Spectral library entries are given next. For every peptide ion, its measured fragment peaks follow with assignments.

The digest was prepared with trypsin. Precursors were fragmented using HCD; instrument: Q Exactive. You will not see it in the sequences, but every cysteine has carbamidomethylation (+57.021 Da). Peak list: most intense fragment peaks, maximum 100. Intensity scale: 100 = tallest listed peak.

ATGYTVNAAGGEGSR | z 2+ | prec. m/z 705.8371
652.327:100
818.375:83 "y9"
175.119:69 "y1"
621.305:62
1018.491:54 "y11"
653.321:53
633.295:48 "y7"
635.300:47
484.252:46
609.285:45
917.443:44 "y10"
562.258:43 "y6"
620.329:41
600.341:35
687.362:33
643.813:30
120.081:28
101.071:27
129.103:26
312.179:25
615.804:25
601.285:23
369.187:23
212.103:22 "b3-H2O"
216.098:22
295.141:22
290.146:21
212.139:21
365.183:20
136.076:20 "immonium Y"
651.833:20
195.113:19
611.816:19
173.092:19 "b2"
913.482:19
272.170:19
1201.569:18
941.437:18
185.165:17
1028.517:17
977.480:17
741.353:16
617.349:15
1092.511:15
580.284:15
1137.568:14
503.255:14
826.417:14
171.077:13
976.490:13
406.206:13
575.284:13 "b6-H2O"
198.088:13
641.348:13
643.318:12
310.137:12
577.291:12
616.289:12
812.384:12
1089.505:12
599.278:12
1027.505:12
912.488:12
254.113:12
644.805:12
589.314:12
322.139:12 "internal TGY"
296.124:11
145.097:11 "a2"
603.300:11
267.145:11
319.171:11 "y3"
579.786:11
452.212:11
608.789:11
697.333:11
833.411:11
1238.569:11 "y13"
225.086:11
661.319:10
670.316:10 "y14^2"
696.821:10
583.801:10
476.214:10 "b5-H2O"
492.213:10
193.097:10
348.156:10
800.425:10
504.250:10
230.114:9 "b3"
505.242:9 "y5"
1202.550:9
404.190:9
611.315:9
213.160:9
147.113:9
493.209:9
619.824:9
138.055:9
520.758:9
Confidence: almost certain, 99%